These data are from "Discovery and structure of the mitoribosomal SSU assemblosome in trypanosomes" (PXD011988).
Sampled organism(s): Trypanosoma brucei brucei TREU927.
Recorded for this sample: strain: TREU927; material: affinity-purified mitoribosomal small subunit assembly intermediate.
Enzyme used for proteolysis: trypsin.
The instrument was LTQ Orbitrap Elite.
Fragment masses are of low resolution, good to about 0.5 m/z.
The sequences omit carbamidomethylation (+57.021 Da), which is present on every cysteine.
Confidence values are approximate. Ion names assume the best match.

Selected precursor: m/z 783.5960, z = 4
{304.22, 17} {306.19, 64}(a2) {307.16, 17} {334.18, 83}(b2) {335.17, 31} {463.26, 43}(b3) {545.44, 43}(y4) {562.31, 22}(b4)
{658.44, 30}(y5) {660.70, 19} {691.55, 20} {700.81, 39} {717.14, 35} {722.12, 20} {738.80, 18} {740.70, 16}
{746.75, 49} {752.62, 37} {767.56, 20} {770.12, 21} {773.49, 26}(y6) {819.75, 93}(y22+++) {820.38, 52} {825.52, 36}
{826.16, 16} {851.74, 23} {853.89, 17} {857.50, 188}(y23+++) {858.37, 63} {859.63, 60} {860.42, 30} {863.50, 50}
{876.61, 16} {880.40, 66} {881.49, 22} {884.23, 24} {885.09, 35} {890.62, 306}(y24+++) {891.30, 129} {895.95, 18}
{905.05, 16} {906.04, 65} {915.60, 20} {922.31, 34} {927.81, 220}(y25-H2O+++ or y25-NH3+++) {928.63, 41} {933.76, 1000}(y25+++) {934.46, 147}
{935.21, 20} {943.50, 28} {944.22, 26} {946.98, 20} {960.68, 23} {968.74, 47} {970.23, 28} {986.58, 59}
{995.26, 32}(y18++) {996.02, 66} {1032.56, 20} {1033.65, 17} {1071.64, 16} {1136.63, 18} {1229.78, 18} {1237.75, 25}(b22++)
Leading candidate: FWEVISDEHGVDPTGTYQGDSDLQLER, carrying a potassium ion in place of a proton (+37.956 Da) at an undetermined site
Confidence in the match: good, 90%
Protein match: Tubulin beta chain (TB927.1.2330, Q4GYY6) | Organism: Trypanosoma brucei | Observed mass: 3130.355 Da